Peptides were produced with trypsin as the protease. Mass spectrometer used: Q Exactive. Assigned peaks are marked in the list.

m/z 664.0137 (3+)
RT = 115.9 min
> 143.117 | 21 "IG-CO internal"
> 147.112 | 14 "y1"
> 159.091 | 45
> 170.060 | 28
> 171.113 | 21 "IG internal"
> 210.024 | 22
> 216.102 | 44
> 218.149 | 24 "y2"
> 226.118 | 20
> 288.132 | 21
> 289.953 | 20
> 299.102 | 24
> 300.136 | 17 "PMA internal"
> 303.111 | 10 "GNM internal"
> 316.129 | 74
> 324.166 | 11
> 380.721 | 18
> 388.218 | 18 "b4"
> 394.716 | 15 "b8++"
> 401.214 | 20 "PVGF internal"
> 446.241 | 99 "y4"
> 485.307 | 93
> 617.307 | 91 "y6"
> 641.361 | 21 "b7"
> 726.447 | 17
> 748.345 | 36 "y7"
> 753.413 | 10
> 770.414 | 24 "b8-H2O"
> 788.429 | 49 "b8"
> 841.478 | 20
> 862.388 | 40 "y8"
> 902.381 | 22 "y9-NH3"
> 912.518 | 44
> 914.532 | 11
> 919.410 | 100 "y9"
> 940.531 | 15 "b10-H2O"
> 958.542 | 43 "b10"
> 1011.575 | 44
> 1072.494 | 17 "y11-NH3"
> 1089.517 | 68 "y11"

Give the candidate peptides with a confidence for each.
ASKTPVGFIGLGNMGNPMAK - confident, 99%

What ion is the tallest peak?
At m/z 919.410: y9, corresponding to the last 9 residues (GNMGNPMAK), charge 1+.

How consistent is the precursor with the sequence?
Theoretical m/z = 664.0131, thus error = +0.8 ppm.

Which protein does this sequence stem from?
3-hydroxyisobutyrate dehydrogenase, mitochondrial (HIBADH, P31937, Homo sapiens), residues 37 to 56; the same sequence is also encoded elsewhere (other genes: 1).

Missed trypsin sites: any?
1 found, after K3.